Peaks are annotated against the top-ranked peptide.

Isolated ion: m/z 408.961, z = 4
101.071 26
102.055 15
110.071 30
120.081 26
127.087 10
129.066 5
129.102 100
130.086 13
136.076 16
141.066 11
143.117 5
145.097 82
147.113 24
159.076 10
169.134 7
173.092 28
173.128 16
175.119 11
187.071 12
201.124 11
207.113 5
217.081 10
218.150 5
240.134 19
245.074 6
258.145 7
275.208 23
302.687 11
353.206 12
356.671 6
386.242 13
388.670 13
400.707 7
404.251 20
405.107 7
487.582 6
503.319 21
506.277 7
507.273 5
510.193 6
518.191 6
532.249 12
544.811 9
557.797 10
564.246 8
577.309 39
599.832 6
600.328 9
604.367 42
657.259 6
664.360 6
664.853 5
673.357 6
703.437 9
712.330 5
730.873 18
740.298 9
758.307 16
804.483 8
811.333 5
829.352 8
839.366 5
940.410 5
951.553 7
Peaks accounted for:
y1 +K 147.113
y2 +K 275.208
y3 +E 404.251
y4 +V 503.319
y5 +T 604.367
y5++ 302.687
y6 +V 703.437
y7 +T 804.483
y8 +F 951.553
y9++ +H 544.811
y11++ +EQ 673.357
y12++ +D 730.873
y12+++ 487.582
b2 +TA 173.092
b7 829.352
y1-H2O 129.102
y1-NH3 130.086
y3-H2O 386.242
y10-H2O++ 599.832
y10-NH3++ 600.328
y11-H2O++ 664.360
y11-NH3++ 664.853
b7-H2O 811.333
a2 145.097
internal-AD-CO 159.076
internal-TV-CO 173.128
internal-AD 187.071
internal-TV 201.124
internal-EK-H2O 240.134
internal-EK 258.145
internal-DEQH 510.193
imm(Q) 101.071
imm(E) 102.055
imm(H) 110.071
imm(F) 120.081
Ranked matches:
1) TADEQHFTVTVEKK [99%]
Mods: none | Calculated monoisotopic mass: 1631.8155 Da | Share of listed intensity explained: 71% | Bonds covered: 11 of 13 | Protein match: Ribosome maturation factor RimP (rimP, A0A3E4IQB2) | Position in protein: 109-122 | Protein's organism: Bacteroides intestinalis | Measured neutral mass: 1631.815 Da

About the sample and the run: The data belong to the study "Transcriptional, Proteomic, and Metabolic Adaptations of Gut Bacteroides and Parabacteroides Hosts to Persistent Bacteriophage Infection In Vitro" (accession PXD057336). Protein digestion was performed with trypsin. Fragmentation was carried out by HCD, with Orbitrap Exploris 480 as the instrument.